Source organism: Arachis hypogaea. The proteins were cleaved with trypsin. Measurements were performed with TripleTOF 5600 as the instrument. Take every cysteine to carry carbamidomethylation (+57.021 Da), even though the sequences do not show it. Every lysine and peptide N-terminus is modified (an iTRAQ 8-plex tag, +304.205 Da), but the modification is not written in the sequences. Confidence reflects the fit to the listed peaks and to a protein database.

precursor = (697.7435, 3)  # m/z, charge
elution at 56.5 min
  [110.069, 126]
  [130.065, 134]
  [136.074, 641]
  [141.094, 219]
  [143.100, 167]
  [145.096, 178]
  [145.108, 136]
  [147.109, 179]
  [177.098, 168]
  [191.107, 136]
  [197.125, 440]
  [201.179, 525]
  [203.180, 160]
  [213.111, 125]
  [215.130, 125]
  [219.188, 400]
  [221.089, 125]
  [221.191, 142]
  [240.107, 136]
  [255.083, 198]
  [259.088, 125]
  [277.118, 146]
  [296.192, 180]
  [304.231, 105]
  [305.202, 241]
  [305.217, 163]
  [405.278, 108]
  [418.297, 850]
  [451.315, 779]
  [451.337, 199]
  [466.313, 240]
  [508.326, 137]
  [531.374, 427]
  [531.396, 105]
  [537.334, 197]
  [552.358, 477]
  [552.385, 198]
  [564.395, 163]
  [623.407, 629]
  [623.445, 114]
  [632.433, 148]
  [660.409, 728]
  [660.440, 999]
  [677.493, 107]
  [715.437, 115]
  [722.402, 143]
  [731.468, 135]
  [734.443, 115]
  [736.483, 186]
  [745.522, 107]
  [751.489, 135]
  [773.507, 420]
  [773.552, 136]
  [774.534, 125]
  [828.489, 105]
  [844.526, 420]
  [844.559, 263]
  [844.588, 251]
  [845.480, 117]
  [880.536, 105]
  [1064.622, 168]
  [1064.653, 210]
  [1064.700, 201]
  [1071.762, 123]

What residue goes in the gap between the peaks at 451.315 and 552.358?
The difference is 101.043, which corresponds to threonine (T), residue mass 101.048.

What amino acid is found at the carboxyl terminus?
Lysine, K.

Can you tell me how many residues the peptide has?
Residues: 13.

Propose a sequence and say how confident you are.
LIEIAYGFEQATK, confident

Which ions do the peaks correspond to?
Y immonium at 136.074; b1 at 418.297; y1 at 451.315; b2 at 531.374; y2 at 552.358; y3 at 623.407; a3 at 632.433; y4-NH3 at 734.443; b4 at 773.507; b5 at 844.559; b7 at 1064.622

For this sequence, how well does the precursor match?
That is an error of +10.2 ppm, since the calculated m/z is 697.7364.

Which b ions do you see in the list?
b1, b2, b4, b5 and b7.

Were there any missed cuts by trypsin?
Missed cleavages: none.

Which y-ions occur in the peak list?
y1, y2 and y3.